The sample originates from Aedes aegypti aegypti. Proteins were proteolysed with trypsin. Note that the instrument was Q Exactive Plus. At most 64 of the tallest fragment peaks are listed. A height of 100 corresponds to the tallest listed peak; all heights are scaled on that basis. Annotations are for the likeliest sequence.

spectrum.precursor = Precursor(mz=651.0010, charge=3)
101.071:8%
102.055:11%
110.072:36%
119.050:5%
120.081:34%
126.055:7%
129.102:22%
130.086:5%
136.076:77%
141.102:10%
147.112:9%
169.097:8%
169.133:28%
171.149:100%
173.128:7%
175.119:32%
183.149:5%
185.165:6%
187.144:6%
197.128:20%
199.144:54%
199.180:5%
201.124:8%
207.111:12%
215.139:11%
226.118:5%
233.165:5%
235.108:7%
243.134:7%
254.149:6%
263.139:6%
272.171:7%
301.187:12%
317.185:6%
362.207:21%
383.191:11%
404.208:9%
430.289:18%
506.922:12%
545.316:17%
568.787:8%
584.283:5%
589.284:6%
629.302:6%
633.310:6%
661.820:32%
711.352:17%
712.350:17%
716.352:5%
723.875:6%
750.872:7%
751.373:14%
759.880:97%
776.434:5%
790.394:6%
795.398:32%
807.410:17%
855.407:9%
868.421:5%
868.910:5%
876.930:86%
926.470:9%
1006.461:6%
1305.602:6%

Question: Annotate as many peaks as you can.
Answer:
  102.055 immonium E
  120.081 immonium F
  136.076 immonium Y
  141.102 internal AP-CO
  169.097 internal AP
  169.133 internal PV-CO
  171.149 a2
  175.119 y1
  187.144 internal LT-CO
  197.128 internal PV
  199.144 b2
  207.111 internal YA-CO
  215.139 internal LT
  235.108 internal YA
  243.134 internal EL
  254.149 internal PVG
  263.139 internal VY
  362.207 b3
  383.191 internal PVGE
  404.208 y6++
  430.289 y3
  545.316 y4
  568.787 y9++
  633.310 y10++
  661.820 y11++
  711.352 y12++
  750.872 y13-H2O++
  751.373 y13-NH3++
  759.880 y13++
  795.398 y14++
  807.410 y6
  868.421 y15-NH3++
  876.930 y15++
  926.470 y16++
  1006.461 y8-NH3
  1305.602 y11-NH3

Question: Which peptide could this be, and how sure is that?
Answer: VVYAPVGELTDFDDVRR - 0.99

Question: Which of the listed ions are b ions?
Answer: b2 and b3.